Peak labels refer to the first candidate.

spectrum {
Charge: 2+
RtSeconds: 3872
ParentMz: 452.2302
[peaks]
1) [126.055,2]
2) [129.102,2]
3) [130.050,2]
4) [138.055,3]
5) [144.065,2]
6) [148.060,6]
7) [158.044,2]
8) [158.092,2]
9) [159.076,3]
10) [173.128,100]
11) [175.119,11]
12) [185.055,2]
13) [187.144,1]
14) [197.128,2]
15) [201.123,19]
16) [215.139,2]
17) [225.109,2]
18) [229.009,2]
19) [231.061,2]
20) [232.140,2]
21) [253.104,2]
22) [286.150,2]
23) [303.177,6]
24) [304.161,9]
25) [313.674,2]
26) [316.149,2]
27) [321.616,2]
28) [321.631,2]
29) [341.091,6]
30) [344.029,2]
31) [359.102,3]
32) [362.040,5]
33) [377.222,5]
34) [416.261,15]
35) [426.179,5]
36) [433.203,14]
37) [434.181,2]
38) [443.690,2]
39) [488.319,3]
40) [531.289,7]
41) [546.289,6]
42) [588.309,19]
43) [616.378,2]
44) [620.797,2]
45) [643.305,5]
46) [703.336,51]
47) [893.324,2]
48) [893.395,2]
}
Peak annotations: 175.12 (y1+), 232.14 (y2+), 303.18 (y3+), 416.26 (y4+), 531.29 (y5+), 588.31 (y6+), 703.34 (y7+), 201.12 (b2+), 316.15 (b3+), 158.09 (y1-NH3+), 286.15 (y3-NH3+), 173.13 (a2+)
Best hit: SLDGDLAGR, probability 99%
Modifications: none
Formula: C36H62N12O15
Error: +0.1 ppm
Share of listed intensity explained: 67%
Organism: Homo sapiens
Neutral mass: 902.446 Da

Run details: The sample was sourced from Homo sapiens. Serum digested with trypsin after RapiGest, reduction and alkylation; C18 cleanup; neuraminidase desialylation; Jacalin lectin weak affinity chromatography for T/Tn glycopeptides; high-pH fractionation; Orbitrap Fusion HCD DDA. Sample details: material: serum; depletion: top 12 abundant proteins depleted; extract: Jacalin lectin enrichment (T/Tn glycopeptides), high-pH fractionated. Peptides were produced with trypsin as the protease. Setup: Orbitrap Fusion, HCD.